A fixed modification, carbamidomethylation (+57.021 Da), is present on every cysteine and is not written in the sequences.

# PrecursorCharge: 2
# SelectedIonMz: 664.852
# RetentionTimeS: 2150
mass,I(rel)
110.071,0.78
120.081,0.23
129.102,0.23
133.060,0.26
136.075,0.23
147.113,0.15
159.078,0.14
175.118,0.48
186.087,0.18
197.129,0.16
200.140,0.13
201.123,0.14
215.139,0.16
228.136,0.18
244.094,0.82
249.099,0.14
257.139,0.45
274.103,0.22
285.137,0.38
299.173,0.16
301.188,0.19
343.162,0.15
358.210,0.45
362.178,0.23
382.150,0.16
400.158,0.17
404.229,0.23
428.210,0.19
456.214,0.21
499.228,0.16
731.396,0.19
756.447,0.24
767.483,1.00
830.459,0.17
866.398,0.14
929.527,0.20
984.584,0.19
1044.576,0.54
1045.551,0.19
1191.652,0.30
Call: HFDVVIVDTAGR [0.99]
Theoretical neutral mass: 1327.6884 Da; Precursor neutral mass: 1327.689 Da; Stretches of unproven order: I6-D8, T9-G11
Explained peaks:
ion	m/z
Imm-H	110.071
Imm-F	120.081
y1	175.118
a2	257.139
b2	285.137
b3-H2O	382.150
b3	400.158
y4	404.229
b4	499.228
y7	731.396
y8	830.459
y9	929.527
y10	1044.576
y11	1191.652

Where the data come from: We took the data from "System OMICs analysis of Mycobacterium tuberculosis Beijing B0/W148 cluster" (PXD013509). Species of origin: Mycobacterium tuberculosis. Proteolytic enzyme: trypsin. Which instrument? Q Exactive.